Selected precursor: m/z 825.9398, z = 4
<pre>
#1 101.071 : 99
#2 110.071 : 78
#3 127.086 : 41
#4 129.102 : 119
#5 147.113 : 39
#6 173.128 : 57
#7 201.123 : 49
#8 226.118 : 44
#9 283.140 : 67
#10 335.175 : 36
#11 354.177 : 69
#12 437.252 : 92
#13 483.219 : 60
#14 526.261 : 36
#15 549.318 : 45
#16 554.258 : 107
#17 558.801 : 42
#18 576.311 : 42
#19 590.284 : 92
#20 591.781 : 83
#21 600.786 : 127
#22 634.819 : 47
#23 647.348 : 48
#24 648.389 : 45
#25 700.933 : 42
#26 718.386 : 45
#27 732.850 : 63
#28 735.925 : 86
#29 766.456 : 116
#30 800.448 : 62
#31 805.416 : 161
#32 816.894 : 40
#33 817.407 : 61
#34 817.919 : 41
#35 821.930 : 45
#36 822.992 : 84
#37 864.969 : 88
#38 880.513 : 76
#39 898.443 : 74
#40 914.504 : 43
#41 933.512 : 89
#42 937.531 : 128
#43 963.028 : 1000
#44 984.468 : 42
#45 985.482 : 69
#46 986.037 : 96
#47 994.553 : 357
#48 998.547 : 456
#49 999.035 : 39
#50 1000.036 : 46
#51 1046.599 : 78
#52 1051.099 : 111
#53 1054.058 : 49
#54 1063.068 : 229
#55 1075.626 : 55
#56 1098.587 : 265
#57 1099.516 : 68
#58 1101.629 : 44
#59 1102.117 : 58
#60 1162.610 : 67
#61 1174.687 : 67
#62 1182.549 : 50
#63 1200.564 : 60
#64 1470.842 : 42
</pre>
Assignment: SIVHPSYNSNTLNNDIMLIKLKSAASLNSR
Conf.: 99%
Chemical formula: C142H238N42O46S
Theoretical neutral mass: 3299.7296 Da
Mass error: +0.1 ppm
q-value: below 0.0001
Organism: Bos taurus
Marked peaks:
| m/z | ion |
|---|---|
| 576.311 | y5 |
| 647.348 | y6 |
| 718.386 | y7 |
| 805.416 | y8 |
| 933.512 | y9 |
| 1046.599 | y10 |
| 1174.687 | y11 |
| 700.933 | y13++ |
| 766.456 | y14++ |
| 822.992 | y15++ |
| 880.513 | y16++ |
| 937.531 | y17++ |
| 994.553 | y18++ |
| 1051.099 | y19++ |
| 1101.629 | y20++ |
| 201.123 | b2 |
| 437.252 | b4 |
| 898.443 | b8 |
| 985.482 | b9 |
| 1099.516 | b10 |
| 1200.564 | b11 |
| 600.786 | b11++ |
| 986.037 | y18-NH3++ |
| 1182.549 | b11-H2O |
| 591.781 | b11-H2O++ |
| 173.128 | a2 |
| 110.071 | immonium H |
Looks chimeric with: GPQAEAPVEEGPQLAEKVVFINR/3 at m/z 826.77, with b3 283.140, b4 354.177, b5 483.219, y4 549.318, b6 554.258, y9 1075.626, y13 1470.842

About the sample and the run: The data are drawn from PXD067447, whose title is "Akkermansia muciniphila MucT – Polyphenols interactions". Organism of origin: Akkermansia muciniphila ATCC BAA-835. Recorded for this sample: strain: MucT (ATCC BAA-835); material: cells; medium: basal medium; treatment: vehicle control; time: 21 h. The protease here was trypsin. The spectra come from Orbitrap Exploris 480, and fragmentation was by HCD.